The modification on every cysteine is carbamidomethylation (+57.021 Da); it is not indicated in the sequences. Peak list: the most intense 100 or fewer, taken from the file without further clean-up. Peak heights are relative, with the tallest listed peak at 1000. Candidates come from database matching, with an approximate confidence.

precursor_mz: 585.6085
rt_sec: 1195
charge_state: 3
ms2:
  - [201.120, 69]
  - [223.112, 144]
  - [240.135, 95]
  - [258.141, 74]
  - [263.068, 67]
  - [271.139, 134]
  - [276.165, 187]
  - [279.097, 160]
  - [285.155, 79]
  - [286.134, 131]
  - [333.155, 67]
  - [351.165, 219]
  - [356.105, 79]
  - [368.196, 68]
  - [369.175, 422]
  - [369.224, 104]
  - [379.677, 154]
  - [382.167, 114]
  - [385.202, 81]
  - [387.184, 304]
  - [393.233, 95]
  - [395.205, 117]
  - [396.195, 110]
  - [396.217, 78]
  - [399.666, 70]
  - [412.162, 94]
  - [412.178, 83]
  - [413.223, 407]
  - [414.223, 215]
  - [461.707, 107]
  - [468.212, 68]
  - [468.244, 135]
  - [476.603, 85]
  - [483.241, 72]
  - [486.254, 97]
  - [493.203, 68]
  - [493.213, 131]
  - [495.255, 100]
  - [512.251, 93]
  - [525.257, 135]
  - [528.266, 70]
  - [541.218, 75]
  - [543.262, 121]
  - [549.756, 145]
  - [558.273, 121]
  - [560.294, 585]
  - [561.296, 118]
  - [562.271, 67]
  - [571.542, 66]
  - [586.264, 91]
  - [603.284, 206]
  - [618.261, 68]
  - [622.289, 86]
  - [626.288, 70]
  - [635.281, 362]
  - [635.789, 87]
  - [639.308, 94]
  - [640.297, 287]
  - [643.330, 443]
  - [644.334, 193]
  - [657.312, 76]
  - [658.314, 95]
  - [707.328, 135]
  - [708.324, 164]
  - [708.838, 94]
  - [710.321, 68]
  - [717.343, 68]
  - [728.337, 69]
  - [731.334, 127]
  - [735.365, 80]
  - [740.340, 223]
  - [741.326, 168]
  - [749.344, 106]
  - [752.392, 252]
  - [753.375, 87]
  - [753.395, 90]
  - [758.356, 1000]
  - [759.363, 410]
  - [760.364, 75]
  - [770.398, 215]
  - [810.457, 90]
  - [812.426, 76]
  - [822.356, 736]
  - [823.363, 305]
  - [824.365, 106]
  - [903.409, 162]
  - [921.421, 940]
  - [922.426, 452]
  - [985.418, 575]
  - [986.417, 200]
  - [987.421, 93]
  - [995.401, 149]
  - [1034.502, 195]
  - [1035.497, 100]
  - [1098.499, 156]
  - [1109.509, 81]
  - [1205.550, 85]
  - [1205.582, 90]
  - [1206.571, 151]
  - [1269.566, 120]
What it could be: {"EKEVGNLYDM(ox)FHTR": "secure, 99%"}
Modifications: oxidation on M10; Molecular formula: C76H115N21O25S; Precursor mass error: -3.2 ppm; Intensity explained: 73%; Source protein: Deoxynucleoside triphosphate triphosphohydrolase SAMHD1 (Samhd1, Q60710); Observed mass: 1753.804 Da
Ions assigned: 758.356 y6-CH4SO, 921.421 y7-CH4SO, 822.356 y6, 560.294 y4, 985.418 y7, 922.426 y7-CH4SO M+1, 643.330 y5-CH4SO, 369.175 b3-H2O, 759.363 y6-CH4SO M+1, 413.223 y3, 635.281 y10++, 823.363 y6 M+1, 387.184 b3, 640.297 b6-NH3, 752.392 b7-H2O, 740.340 b12++, 414.223 y3 M+1, 770.398 b7, 603.284 y10-CH4SO++, 986.417 y7 M+1, 1034.502 y8-CH4SO, 644.334 y5-CH4SO M+1, 276.165 y2, 279.097 int(YD), 1098.499 y8, 549.756 y8++, 525.257 b5-H2O, 707.328 y5, 468.244 b4-H2O, 271.139 int(VGN), 493.213 y7++, 731.334 b12-H2O++, 543.262 y4-NH3, 1269.566 y10, 561.296 y4 M+1, 396.195 y3-NH3, 749.344 y12++, 824.365 y6 M+2, 1035.497 y8-CH4SO M+1, 486.254 b4, 240.135 b2-H2O, 639.308 b6-H2O, 987.421 y7 M+2, 753.395 b7-H2O M+1, 635.789 y10++ M+1, 753.375 b7-NH3, 285.155 int(GNL), 657.312 b6, 760.364 y6-CH4SO M+2, 258.141 b2, 626.288 y10-H2O++, 717.343 y12-CH4SO++, 263.068 int(DM(ox))

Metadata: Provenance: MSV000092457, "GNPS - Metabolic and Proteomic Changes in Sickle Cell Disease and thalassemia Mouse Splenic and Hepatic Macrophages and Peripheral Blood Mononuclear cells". Sample source (organism): Mus musculus. Recorded for this sample: material: spleen macrophages; health: beta-thalassemia; genotype: Hbbth3/+ (heterozygous beta1/beta2 globin deletion). Enzymatic digestion was performed using trypsin. Measured on timsTOF Pro 2.